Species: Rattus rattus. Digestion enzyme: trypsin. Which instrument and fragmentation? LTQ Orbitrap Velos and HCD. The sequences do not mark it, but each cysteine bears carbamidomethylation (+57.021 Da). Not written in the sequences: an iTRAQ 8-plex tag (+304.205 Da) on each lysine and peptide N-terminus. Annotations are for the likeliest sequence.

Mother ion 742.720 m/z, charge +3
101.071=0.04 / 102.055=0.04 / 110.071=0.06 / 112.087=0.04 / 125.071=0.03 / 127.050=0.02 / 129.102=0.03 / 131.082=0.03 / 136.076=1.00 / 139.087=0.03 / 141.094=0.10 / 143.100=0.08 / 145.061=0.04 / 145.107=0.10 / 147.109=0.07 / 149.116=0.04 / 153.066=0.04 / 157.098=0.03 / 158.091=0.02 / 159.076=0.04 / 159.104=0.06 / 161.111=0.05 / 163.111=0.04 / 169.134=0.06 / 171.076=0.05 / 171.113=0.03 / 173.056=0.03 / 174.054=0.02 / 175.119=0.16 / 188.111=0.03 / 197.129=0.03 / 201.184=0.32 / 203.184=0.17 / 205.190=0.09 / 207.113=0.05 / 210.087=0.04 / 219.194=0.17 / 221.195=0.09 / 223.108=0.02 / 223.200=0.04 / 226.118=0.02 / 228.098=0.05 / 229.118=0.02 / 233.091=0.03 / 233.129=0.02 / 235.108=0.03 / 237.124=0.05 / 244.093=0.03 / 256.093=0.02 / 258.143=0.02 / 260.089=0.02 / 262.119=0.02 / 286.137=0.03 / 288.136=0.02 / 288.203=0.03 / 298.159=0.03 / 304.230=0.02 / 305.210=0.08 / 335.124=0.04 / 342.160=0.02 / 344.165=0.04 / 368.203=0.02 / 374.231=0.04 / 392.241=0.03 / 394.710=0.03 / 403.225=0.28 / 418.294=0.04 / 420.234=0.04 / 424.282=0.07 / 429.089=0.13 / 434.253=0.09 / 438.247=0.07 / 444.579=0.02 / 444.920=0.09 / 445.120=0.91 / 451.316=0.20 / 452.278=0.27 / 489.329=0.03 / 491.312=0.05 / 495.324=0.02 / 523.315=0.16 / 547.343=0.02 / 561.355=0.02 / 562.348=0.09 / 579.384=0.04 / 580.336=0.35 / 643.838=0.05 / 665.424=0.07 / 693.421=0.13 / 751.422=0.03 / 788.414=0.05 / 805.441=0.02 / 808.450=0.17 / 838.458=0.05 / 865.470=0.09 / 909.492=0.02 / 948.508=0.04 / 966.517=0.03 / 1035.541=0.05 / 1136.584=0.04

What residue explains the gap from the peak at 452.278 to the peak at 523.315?
With a residue mass of 71.037, alanine (A) matches the gap of 71.037.

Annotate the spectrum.
y1 +K at 451.316, y4 +GDQ at 751.422, y5 +S at 838.458, y6 +A at 909.492, b1 +F at 452.278, b2 +A at 523.315, b3 +G at 580.336, b4 +I at 693.421, b5 +D at 808.450, b6 +G at 865.470, b7 +T at 966.517, b7-H2O at 948.508, b8-H2O at 1035.541, b9-H2O at 1136.584, a1 at 424.282, a2 at 495.324, a4 at 665.424, int(SGD) at 260.089, int(GID) at 286.137, imm Q at 101.071, imm Y at 136.076, tag ion at 305.210

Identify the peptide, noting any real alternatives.
* FAGIDGTSTYASGDQK (99%)

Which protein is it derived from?
Transforming growth factor beta-2 proprotein (Tgfb2, Q07257, Rattus norvegicus), residues 278 to 293.

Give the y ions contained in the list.
y1, y4, y5 and y6.

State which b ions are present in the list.
b1, b2, b3, b4, b5, b6 and b7.

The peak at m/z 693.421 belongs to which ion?
For m/z 693.421, the assignment is b4: the first 4 residues (FAGI), charge 1+.